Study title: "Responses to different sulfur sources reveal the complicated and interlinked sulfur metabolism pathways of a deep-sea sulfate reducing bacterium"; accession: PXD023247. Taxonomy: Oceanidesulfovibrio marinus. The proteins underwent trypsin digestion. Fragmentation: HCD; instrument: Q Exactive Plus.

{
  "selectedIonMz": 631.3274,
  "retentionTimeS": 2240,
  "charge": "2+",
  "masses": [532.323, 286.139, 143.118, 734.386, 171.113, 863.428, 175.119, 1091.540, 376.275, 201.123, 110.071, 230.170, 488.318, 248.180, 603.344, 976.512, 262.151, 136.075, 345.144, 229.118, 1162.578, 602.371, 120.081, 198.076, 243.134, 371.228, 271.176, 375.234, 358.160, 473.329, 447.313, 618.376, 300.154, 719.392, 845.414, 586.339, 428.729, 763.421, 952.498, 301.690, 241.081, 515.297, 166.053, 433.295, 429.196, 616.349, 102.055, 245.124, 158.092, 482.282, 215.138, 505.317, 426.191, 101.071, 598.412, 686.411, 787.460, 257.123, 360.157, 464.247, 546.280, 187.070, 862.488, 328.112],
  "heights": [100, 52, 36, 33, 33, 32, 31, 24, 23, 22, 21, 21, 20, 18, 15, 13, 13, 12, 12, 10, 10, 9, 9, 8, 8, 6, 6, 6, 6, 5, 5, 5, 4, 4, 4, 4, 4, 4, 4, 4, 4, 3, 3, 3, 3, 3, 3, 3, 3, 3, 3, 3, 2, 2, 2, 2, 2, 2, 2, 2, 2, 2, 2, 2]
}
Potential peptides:
1. VADLEMDLISR - 99%
Modified residues: none | Elemental formula: C53H92N14O19S | Monoisotopic mass: 1260.6384 Da | Matched intensity: 54% | Bonds covered: 10 of 10 | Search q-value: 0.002 | Protein match: DNA-binding response regulator (DQK91_11650, A0A6P1ZIN5) | Precursor neutral mass: 1260.640 Da | Order not fixed by the main ion series: none
Annotation:
ion	m/z
immonium E	102.055
a_2+	143.118
y_1-NH3+	158.092
b_2+	171.113
y_1+	175.119
int. AD	187.070
int. IS	201.123
int. LE-CO	215.138
int. DL	229.118
int. LE	243.134
y_2-NH3+	245.124
y_2+	262.151
b_3+	286.139
int. ADL	300.154
int. DLE	358.160
int. MDL	360.157
y_3+	375.234
int. ADLE	429.196
y_4+	488.318
y_5+	603.344
y_6+	734.386
y_7-H2O+	845.414
y_7+	863.428
y_8+	976.512
y_9+	1091.540
y_10+	1162.578